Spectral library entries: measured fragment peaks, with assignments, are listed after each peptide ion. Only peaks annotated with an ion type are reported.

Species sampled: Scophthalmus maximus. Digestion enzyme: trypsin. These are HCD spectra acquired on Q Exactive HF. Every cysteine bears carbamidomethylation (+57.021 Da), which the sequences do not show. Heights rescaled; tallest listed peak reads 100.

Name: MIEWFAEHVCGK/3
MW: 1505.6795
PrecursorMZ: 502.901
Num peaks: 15
120.081 42 imm(F)
129.102 16 y1-H2O
147.113 17 y1
159.092 21 imm(W)
217.137 100 a2
245.132 15 b2
364.165 17 y3
474.223 18 y8^2
558.754 11 y9-NH3^2
600.294 13 y5
622.781 27 y10-H2O^2
631.787 12 y10^2
729.335 13 y6
800.373 29 y7
947.444 36 y8
Estimated confidence: firm